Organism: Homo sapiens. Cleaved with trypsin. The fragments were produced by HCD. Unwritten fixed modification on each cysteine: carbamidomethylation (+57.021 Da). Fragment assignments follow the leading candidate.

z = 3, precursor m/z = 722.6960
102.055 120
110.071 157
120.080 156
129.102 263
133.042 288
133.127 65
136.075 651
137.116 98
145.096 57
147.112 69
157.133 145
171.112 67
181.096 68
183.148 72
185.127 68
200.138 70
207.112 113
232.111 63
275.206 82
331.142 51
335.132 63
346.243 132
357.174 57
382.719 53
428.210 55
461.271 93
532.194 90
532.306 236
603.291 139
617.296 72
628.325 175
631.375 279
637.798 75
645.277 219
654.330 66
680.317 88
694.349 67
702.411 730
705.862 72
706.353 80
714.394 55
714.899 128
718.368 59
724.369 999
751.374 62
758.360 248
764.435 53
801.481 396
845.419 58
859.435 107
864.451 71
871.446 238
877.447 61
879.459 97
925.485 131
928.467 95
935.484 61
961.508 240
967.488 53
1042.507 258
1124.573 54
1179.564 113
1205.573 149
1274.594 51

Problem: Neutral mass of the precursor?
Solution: Take the m/z, subtract 1.00728, multiply what remains by 3, and you get 2165.066 Da.

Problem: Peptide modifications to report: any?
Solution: No, there is none to report.

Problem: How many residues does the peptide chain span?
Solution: 19 residues.

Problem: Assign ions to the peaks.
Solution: y1 = 147.11; y2 = 275.21; y3 = 346.24; y4 = 461.27; y5 = 532.31; y6 = 631.38; y7 = 702.41; y8 = 801.48; y9 = 961.51; y10 = 1124.57; b4 = 532.19; b5 = 645.28; b6 = 758.36; b7 = 871.45; b8 = 928.47; b9 = 1042.51; b10 = 1205.57; b10 2+ = 603.29; y1-H2O = 129.10; a2 = 207.11; int LG = 171.11; int AK = 200.14; int CVA = 331.14; int GNY = 335.13; int AVAD = 357.17; immonium H = 110.07; immonium C(cam) = 133.04; immonium Y = 136.08

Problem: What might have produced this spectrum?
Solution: AYCHILLGNYCVAVADAKK, probability 0.99

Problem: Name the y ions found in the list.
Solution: y1, y2, y3, y4, y5, y6, y7, y8, y9 and y10.

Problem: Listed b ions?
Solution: b4, b5, b6, b7, b8, b9 and b10.

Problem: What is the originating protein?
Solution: Protein SGT1 homolog (SUGT1, Q9Y2Z0), residues 52 to 70.